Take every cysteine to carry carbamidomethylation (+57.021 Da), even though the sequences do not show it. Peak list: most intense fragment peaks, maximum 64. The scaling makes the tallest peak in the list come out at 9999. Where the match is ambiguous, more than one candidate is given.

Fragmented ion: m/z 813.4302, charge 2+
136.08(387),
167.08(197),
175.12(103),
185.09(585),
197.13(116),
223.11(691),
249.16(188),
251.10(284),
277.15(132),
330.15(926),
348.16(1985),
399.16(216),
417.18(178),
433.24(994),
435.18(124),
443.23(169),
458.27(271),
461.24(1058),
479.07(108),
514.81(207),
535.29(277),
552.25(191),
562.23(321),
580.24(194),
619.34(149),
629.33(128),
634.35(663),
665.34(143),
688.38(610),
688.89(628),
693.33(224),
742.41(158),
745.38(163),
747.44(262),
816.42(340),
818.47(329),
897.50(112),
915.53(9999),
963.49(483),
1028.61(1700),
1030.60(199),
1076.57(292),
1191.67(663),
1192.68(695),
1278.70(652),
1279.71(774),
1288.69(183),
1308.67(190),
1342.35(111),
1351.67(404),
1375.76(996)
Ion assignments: 175.12 (y1), 535.29 (y5), 634.35 (y6), 747.44 (y7), 818.47 (y8), 915.53 (y9), 458.27 (y9^2), 1028.61 (y10), 514.81 (y10^2), 1191.67 (y11), 1278.70 (y12), 1375.76 (y13), 688.38 (y13^2), 251.10 (b2), 348.16 (b3), 435.18 (b4), 330.15 (b3-18), 417.18 (b4-18), 580.24 (b5-18), 693.33 (b6-18), 223.11 (a2), 167.08 (internal-PS-18), 185.09 (internal-PS), 249.16 (internal-YL-28), 277.15 (internal-YL), 461.24 (internal-PSYL), 629.33 (internal-PSYLPA), 136.08 (Y immonium), 688.89 (y13^2 13C), 1192.68 (y11 13C), 1279.71 (y12 13C)
Leading candidate: SYPSYLPAIVSSSVR
Certainty: near certain
Formula: C74H116N18O23
Precursor mass error: -0.1 ppm
Bond coverage: 10 of 14
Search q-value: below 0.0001
Protein: FtsX-like permease family protein (FEAC_14960, A0A0D8FUV1)
Taxon: Ferrimicrobium acidiphilum
Precursor neutral mass: 1624.846 Da
Order not shown by the fragments: S1-Y2, S11-V14

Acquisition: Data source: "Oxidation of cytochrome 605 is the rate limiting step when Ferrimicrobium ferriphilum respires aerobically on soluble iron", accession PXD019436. Sample: Ferrimicrobium acidiphilum DSM 19497. Conditions of this sample: strain: DSM 19497; material: cells. For digestion, trypsin was used. The fragmentation method was HCD, and the measurements were made on Orbitrap Fusion.